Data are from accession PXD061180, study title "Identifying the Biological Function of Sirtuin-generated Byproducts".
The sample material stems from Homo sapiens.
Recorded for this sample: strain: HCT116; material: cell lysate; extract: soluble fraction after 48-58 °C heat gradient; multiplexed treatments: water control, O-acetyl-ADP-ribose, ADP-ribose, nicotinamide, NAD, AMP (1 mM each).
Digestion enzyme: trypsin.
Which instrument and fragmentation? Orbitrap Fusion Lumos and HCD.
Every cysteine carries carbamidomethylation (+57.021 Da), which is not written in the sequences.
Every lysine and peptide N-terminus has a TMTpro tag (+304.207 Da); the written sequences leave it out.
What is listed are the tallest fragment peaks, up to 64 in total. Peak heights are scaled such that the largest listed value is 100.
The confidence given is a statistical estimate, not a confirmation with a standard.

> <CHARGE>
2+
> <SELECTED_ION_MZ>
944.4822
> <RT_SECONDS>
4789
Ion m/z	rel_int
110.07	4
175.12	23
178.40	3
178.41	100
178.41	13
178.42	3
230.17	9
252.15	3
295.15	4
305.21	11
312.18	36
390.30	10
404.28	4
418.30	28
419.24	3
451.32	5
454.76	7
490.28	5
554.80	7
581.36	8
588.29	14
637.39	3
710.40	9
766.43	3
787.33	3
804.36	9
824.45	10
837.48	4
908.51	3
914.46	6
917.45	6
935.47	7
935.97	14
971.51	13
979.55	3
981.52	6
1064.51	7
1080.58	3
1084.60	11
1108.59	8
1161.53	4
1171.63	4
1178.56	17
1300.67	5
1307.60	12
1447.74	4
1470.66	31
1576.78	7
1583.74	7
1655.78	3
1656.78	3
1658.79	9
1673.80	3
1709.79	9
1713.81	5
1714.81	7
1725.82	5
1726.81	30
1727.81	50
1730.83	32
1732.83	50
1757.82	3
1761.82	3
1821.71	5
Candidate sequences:
#1 LYENFISEFEHR | almost certain
Calculated mass: 1886.9488 Da | Intensity explained: 42% | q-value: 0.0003 | From protein: 26S proteasome non-ATPase regulatory subunit 13 (PSMD13, Q9UNM6) | Position in protein: 59-70 | Organism: Homo sapiens | Order not fixed by the main ion series: none
Labelled peaks: 175.12 [y1], 312.18 [y2], 588.29 [y4], 804.36 [y6], 917.45 [y7], 1064.51 [y8], 1178.56 [y9], 1307.60 [y10], 1470.66 [y11], 418.30 [b1], 581.36 [b2], 710.40 [b3], 824.45 [b4], 971.51 [b5], 1084.60 [b6], 1171.63 [b7], 1300.67 [b8], 1447.74 [b9], 1576.78 [b10], 295.15 [y2-NH3], 787.33 [y6-NH3], 1161.53 [y9-NH3], 390.30 [a1], 935.47 [precursor-H2O++], 935.97 [precursor-NH3++], 110.07 [imm H], 305.21 [whole tag]